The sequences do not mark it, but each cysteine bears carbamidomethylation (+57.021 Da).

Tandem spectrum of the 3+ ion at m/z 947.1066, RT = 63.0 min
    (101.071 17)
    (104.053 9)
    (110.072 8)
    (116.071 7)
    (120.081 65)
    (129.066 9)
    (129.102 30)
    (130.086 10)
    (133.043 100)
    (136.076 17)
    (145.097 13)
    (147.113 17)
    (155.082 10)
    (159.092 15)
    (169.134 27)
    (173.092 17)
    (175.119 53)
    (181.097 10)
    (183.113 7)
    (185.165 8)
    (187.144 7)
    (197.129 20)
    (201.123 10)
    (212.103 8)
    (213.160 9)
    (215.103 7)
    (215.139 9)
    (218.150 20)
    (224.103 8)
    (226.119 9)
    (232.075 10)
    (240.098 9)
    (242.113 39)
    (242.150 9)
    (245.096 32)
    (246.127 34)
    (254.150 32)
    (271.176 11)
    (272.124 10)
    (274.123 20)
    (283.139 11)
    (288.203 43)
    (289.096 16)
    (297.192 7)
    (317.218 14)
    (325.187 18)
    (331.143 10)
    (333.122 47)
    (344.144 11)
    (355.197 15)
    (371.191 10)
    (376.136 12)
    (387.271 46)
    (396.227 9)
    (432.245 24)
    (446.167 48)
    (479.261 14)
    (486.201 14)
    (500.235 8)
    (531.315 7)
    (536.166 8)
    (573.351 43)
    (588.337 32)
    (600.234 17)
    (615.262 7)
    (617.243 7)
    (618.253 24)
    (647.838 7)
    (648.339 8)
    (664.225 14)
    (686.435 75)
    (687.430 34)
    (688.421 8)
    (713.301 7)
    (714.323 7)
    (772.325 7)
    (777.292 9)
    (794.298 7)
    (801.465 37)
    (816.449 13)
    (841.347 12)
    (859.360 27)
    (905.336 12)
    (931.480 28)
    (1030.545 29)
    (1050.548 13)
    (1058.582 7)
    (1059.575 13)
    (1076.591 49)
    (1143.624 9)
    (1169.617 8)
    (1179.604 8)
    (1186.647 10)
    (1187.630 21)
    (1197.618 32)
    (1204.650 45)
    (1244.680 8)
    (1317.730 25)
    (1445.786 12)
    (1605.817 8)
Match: TACLGDPGSPMM[Oxidation]CQLQQFDLWVLR, 50% or TACLGDPGSPM[Oxidation]MCQLQQFDLWVLR, 45%
The doubt is over which residue is modified.
Organism: Homo sapiens
Ions assigned, assuming the first:
101.071,immonium Q
104.053,immonium M
120.081,immonium F
133.043,immonium C(cam)
145.097,a2+
155.082,b2-H2O+
159.092,immonium W
173.092,b2+
175.119,y1+
185.165,VL-CO internal
213.160,VL internal
224.103,PGS-H2O internal
232.075,AC internal
242.113,PGS internal
242.150,QL internal
246.127,CL-CO internal
271.176,y2-NH3+
274.123,CL internal
288.203,y2+
289.096,CQ internal
331.143,CLG internal
333.122,b3+
376.136,PMM[Oxidation] internal
387.271,y3+
446.167,CLGD internal
536.166,PMM[Oxidation]C internal
573.351,y4+
617.243,PGSPMM[Oxidation] internal
618.253,b6+
664.225,PMM[Oxidation]CQ internal
686.435,y5+
772.325,b8+
801.465,y6+
841.347,b9-H2O+
859.360,b9+
1058.582,y8-H2O+
1059.575,y8-NH3+
1076.591,y8+
1186.647,y9-H2O+
1187.630,y9-NH3+
1204.650,y9+
1317.730,y10+
1445.786,y11+
1605.817,y12+

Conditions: Taxon: Homo sapiens. Sample details: material: ejaculated spermatozoa. Cleavage enzyme: trypsin. MS/MS fragmentation: HCD.